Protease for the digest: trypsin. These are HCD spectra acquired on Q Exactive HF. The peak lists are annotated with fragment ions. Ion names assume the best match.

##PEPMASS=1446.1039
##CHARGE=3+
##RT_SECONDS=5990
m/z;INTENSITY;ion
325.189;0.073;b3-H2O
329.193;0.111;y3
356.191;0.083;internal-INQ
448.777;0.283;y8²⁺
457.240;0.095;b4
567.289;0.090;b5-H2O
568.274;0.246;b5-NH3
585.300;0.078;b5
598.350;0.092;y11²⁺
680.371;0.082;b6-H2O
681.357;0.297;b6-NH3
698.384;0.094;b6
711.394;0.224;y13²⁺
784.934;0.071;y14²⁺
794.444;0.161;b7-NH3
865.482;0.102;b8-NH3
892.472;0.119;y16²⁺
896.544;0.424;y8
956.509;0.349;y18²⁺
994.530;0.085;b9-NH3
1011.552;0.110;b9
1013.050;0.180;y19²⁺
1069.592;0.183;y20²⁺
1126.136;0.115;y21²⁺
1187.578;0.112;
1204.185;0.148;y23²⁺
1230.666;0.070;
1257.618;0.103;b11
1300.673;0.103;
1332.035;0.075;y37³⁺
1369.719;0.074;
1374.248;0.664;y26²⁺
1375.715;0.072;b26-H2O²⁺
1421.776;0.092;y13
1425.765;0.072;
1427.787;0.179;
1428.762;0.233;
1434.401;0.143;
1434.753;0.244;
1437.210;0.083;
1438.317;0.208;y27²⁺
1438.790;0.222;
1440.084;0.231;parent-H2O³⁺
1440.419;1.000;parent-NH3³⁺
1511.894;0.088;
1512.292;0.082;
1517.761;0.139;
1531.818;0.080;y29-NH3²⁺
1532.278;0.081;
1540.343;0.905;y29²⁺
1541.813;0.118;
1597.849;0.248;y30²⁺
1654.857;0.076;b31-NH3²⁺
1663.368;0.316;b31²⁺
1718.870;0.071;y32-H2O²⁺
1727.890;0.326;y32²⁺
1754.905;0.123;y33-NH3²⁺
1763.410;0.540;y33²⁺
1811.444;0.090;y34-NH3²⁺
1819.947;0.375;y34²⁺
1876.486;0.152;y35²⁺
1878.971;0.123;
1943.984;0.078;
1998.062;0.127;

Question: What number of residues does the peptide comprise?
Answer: The peptide is 40 residues long.

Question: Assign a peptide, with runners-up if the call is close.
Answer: QTINQLLAEMDGFKPNEGVIIIGATNFPEALDNALIRPGR (very high)